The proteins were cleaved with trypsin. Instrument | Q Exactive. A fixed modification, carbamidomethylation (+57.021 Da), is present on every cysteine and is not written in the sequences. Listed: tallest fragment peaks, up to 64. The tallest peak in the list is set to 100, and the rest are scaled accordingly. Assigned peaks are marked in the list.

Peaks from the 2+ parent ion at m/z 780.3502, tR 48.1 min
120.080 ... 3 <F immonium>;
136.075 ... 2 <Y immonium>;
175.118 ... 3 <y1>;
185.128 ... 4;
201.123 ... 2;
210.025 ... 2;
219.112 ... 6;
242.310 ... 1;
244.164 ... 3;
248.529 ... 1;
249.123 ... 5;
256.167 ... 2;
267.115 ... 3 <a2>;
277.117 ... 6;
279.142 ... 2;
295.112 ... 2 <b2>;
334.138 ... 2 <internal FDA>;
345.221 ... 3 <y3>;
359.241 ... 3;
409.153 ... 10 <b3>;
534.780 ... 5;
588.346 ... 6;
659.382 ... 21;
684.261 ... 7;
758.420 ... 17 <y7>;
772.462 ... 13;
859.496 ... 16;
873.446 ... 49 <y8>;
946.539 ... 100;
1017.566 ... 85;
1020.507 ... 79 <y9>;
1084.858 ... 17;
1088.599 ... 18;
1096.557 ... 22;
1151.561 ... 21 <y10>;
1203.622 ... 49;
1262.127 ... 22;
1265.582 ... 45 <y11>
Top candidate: YMNMFDAQVDAVR
Estimated probability: 0.99
Lower-ranked matches: none
Mods: none
Monoisotopic mass: 1558.6908 Da
Matched intensity: 36%
Bonds covered: 7 of 12
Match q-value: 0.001
Observed mass: 1558.686 Da